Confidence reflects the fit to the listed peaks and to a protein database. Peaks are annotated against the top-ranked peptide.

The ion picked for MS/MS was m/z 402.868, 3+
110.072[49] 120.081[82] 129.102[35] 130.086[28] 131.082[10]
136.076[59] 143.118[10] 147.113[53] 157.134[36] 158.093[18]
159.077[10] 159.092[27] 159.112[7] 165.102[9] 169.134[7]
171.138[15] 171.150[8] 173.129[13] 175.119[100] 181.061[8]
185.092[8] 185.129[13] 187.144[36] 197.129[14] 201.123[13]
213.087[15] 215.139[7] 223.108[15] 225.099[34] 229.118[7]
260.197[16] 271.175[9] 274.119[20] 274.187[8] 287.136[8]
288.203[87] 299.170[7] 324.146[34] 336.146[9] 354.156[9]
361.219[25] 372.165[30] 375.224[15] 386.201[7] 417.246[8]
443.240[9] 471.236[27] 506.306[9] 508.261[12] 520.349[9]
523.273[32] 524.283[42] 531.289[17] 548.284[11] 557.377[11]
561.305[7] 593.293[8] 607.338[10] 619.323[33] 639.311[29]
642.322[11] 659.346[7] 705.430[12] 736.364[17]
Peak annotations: 110.07 immonium H, 120.08 immonium F, 136.08 immonium Y, 158.09 y1-NH3, 175.12 y1, 225.10 b2, 274.19 y2, 354.16 b3-H2O, 361.22 y3, 372.17 b3, 443.24 a4, 471.24 b4, 524.28 y4, 639.31 y5, 736.36 y6
Sequence: HSFVPDYSVR - secure
Modifications: none
Calculated mass: 1205.5829 Da
Matched intensity: 40%
Bonds covered: 8 of 9
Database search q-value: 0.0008

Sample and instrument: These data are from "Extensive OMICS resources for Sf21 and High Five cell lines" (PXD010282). The study's record names Spodoptera frugiperda and Trichoplusia ni. The sample: strain: Sf21; material: cells; extract: tryptic peptides, high pH reversed-phase prefractionated; method: MaxQuant Andromeda peak list, HCD FTMS. Protease: trypsin. Peaks come from MaxQuant's processed lists, in which most multiply charged fragments are given as 1+.